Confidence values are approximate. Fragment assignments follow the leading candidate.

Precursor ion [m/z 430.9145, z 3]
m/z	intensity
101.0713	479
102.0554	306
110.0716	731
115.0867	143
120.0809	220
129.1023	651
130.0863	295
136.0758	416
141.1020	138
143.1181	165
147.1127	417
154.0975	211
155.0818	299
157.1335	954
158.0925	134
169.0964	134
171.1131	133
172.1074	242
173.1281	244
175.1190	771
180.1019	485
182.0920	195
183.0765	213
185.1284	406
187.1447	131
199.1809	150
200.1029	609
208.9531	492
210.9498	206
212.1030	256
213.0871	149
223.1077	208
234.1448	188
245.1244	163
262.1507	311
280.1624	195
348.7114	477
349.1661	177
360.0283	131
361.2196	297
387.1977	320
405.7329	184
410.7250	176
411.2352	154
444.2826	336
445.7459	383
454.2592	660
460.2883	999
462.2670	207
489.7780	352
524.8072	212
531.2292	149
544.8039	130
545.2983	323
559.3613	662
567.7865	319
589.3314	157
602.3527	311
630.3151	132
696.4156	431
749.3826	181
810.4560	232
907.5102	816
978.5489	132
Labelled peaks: y8 907.5102 | Imm-H 110.0716 | y8++ 454.2592 | y1-H2O 129.1023 | y1 147.1127 | y8-NH3++ 445.7459 | y9++ 489.7780 | y11++ 602.3527 | Imm-E 102.0554 | y1-NH3 130.0863 | y7 810.4560 | y7++ 405.7329 | y9 978.5489
Peptide call: SKPAPAGEHLRK, highly likely
Mods: none
Molecular formula: C56H95N19O16
Monoisotopic mass: 1289.7204 Da
Error: +1.0 ppm
Backbone bonds with an ion: 5 of 11
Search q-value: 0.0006
From protein: Mothers against decapentaplegic homolog (Smox, Q9TZQ2)
Location: 66-77
Taxon: Drosophila melanogaster
Order taken from the database: K2-P3, A6-R11

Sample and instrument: Source species: Drosophila melanogaster. Protease used: trypsin. Spectra from Q Exactive, fragmentation method HCD.